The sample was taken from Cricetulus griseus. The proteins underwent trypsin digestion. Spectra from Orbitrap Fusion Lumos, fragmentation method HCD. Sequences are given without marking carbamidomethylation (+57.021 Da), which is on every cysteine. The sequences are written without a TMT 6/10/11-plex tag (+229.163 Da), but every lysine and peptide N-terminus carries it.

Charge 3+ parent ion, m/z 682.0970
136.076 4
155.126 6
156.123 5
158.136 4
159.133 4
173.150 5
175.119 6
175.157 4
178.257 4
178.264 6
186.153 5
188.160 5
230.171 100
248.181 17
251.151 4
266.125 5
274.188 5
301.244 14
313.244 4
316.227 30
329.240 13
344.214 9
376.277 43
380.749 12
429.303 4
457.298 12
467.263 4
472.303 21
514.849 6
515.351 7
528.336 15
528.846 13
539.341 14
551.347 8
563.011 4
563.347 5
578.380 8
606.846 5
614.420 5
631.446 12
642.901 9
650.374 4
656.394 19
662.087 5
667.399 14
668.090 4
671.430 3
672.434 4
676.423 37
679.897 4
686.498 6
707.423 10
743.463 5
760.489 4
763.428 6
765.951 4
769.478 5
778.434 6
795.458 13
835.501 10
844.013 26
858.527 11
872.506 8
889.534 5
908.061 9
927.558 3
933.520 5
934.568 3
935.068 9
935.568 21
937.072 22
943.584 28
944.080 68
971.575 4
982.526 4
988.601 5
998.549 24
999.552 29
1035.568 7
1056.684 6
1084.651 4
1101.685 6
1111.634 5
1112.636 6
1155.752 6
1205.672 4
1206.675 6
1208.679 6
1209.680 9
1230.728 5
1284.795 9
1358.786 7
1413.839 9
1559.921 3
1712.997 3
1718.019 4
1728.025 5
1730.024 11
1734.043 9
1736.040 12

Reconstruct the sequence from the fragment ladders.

Precursor m/z 682.0970, charge 3+, neutral mass 2043.269 Da.

y series, read from the C-terminus, starting from water plus a proton (19.018):
y1 376.277: +357.259 = K(+229.16)
y3 631.446: +255.169 = possibly R + V
y4 760.489: +129.043 = E
y5 889.534: +129.045 = E
y6 988.601: +99.067 = V
y7 1101.685: +113.084 = L/I
y8 1230.728: +129.043 = E
y9 1358.786: +128.058 = Q
Subtract the last y ion from the whole peptide (MH+): 685.49 = possibly K(+229.16) + V, after taking off the terminal +229.16

The b series is read from the N-terminus and starts from a proton (1.007):
b1 329.240: +328.233 = V with the terminal +229.16
b2 686.498: +357.258 = K(+229.16)
b? 1056.684: +370.186 = an unread stretch
b? 1155.752: +99.068 = V
b? 1284.795: +129.043 = E
b? 1413.839: +129.044 = E
The whole peptide (MH+ - H2O) lies 612.43 above the last b ion, matching an unread stretch

That gives VKQELVEE[255.169]K; these steps do not settle the rest. Leu and Ile weigh the same, so both are written L.

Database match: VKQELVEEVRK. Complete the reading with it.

VR weighs 255.170, for the gap of 255.169.
Peptide mass: 2043.266 Da (calculated).

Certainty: 0.99
Marked peaks: cleaved tag = 230.17 | a1 = 301.24 | y3^2 = 316.23 | b1 = 329.24 | y1 = 376.28 | y4^2 = 380.75 | b4^2 = 472.30 | y2-17 = 515.35 | b5^2 = 528.85 | y7^2 = 551.35 | b6^2 = 578.38 | y3-17 = 614.42 | y3 = 631.45 | b7^2 = 642.90 | parent-17^3 = 676.42 | y9^2 = 679.90 | b2 = 686.50 | b8^2 = 707.42 | y4-17 = 743.46 | y4 = 760.49 | y10^2 = 858.53 | y5-17 = 872.51 | y5 = 889.53 | y6-17 = 971.58 | y6 = 988.60 | b5 = 1056.68 | y7-17 = 1084.65 | y7 = 1101.69 | b6 = 1155.75 | y8 = 1230.73 | b7 = 1284.80 | y9 = 1358.79 | b8 = 1413.84
Probable second peptide in the scan: NLAQLNDIHQQYK (3+), giving b2 = 457.30 | b3 = 528.34 | y2 = 539.34 | b4 = 656.39 | y3 = 667.40 | b5 = 769.48 | y4 = 795.46 | b7 = 998.55 | b8 = 1111.63